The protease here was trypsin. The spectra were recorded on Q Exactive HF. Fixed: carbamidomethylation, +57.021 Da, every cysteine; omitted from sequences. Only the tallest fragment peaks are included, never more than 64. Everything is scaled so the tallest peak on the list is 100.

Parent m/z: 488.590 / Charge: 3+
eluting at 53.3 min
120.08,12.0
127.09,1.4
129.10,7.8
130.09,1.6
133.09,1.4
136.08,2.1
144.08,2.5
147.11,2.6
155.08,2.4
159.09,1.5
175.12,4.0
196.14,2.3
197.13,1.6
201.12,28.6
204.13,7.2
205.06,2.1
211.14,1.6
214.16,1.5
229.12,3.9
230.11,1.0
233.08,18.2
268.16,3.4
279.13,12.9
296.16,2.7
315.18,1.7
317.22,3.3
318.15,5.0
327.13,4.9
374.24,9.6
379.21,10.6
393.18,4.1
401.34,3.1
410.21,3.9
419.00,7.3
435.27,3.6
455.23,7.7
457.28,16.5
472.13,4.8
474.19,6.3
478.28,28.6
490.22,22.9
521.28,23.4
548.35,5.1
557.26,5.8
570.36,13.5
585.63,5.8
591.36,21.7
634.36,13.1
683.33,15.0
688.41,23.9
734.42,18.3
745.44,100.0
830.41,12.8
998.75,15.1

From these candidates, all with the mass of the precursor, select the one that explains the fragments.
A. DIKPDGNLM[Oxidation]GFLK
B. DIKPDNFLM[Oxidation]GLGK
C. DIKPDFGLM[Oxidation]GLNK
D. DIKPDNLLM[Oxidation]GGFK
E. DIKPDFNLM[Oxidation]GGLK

Answer: B, DIKPDNFLM[Oxidation]GLGK. In terms of matched b and y ions, the counts are 3 for A, 9 for B, 3 for C, 3 for D and 7 for E.

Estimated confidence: very high, 99%
Fragment ions:
| m/z | ion |
|---|---|
| 120.08 | F immonium |
| 129.10 | y1-H2O |
| 130.09 | y1-NH3 |
| 147.11 | y1 |
| 201.12 | a2 |
| 204.13 | y2 |
| 229.12 | b2 |
| 317.22 | y3 |
| 318.15 | internal LM[Oxidation]G |
| 327.13 | internal PDN |
| 374.24 | y4 |
| 455.23 | internal KPDN |
| 457.28 | y5-CH4SO |
| 521.28 | y5 |
| 570.36 | y6-CH4SO |
| 634.36 | y6 |
| 683.33 | b6 |
| 830.41 | b7 |
Likely interfering peptide: DIGPLVFGR, charge 2, m/z 487.28; its peaks: y1 175.12, y3 379.21, y4 478.28, y5 591.36, y6 688.41, y7 745.44